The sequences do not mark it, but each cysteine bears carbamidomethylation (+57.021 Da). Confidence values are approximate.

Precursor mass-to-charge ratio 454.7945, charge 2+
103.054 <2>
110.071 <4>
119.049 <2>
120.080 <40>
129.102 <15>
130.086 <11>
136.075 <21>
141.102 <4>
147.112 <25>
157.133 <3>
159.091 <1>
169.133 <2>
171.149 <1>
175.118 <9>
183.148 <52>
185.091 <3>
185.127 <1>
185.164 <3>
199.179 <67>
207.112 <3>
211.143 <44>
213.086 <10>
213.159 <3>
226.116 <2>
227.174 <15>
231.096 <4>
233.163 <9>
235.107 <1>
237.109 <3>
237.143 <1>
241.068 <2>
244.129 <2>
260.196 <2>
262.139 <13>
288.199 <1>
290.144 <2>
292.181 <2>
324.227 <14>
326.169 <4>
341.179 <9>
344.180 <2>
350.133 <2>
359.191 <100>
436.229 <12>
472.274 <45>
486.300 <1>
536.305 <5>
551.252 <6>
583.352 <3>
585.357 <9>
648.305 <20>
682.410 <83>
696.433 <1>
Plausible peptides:
1. ILPILPDK | high, 99%
Monoisotopic mass: 907.5743 Da
Precursor error: +0.2 ppm
Intensity explained: 75%
Cleavages seen: 6 of 7
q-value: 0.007
Neutral mass: 907.574 Da
Order not shown by the fragments: none
Explained peaks: y1 (147.11), y2 (262.14), y3 (359.19), y4 (472.27), y5 (585.36), y6 (682.41), b2 (227.17), b3 (324.23), y1-18 (129.10), y1-17 (130.09), y2-18 (244.13), y3-18 (341.18), a2 (199.18), internal LP-28 (183.15), internal PD-28 (185.09), internal LP (211.14), internal PD (213.09), internal LPD (326.17), internal PILPD (536.31)

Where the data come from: Digested with trypsin. Tandem mass spectra were obtained on Q Exactive. Multiply charged fragments may be listed at their singly charged m/z, since the data were charge-deconvoluted.